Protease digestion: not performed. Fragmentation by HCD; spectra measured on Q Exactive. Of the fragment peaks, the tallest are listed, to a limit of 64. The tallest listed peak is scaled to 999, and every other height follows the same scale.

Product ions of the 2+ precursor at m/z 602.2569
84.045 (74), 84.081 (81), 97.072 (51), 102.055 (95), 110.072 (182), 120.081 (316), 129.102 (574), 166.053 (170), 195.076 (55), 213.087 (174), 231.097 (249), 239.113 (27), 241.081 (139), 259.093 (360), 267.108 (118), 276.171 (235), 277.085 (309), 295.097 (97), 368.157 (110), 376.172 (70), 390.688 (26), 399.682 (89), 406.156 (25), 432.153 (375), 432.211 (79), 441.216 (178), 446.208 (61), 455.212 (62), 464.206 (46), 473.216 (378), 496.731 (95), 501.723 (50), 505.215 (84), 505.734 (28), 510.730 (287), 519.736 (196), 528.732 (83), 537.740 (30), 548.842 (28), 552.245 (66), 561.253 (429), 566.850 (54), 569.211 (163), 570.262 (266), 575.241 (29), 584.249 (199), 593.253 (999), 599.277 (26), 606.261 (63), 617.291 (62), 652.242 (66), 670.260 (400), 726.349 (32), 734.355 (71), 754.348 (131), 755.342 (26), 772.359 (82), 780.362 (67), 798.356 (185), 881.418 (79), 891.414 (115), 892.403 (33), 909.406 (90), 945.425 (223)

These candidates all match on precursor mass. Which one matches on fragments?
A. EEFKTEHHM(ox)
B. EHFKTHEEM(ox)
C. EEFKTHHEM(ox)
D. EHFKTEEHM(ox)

Option: C; peptide: EEFKTHHEM(ox). Looking at matched b and y ions, we get 11 for A, 8 for B, 16 for C and 6 for D.

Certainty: 99%
Interpreted peaks:
immonium E-H2O: 84.05
immonium K-NH3: 84.08
a(1): 102.06
immonium H: 110.07
immonium F: 120.08
y(1): 166.05
a(2): 231.10
TH internal: 239.11
b(2)-H2O: 241.08
b(2): 259.09
HE internal: 267.11
FK internal: 276.17
y(2)-H2O: 277.09
y(2): 295.10
y(3)-CH4SO: 368.16
THH internal: 376.17
y(6)++: 399.68
b(3): 406.16
y(3): 432.15
y(7)-CH4SO++: 441.22
b(7)-H2O++: 446.21
b(7)++: 455.21
y(7)-H2O++: 464.21
y(7)++: 473.22
y(4)-CH4SO: 505.22
y(8)-CH4SO++: 505.73
b(8)-H2O++: 510.73
b(8)++: 519.74
y(8)-H2O++: 528.73
y(8)++: 537.74
y(4): 569.21
parent-CH4SO++: 570.26
parent-H2O++: 593.25
y(5)-CH4SO: 606.26
b(5)-H2O: 617.29
y(5)-H2O: 652.24
y(5): 670.26
y(6)-CH4SO: 734.36
b(6)-H2O: 754.35
b(6)-NH3: 755.34
b(6): 772.36
y(6): 798.36
b(7)-H2O: 891.41
b(7)-NH3: 892.40
b(7): 909.41
y(7): 945.43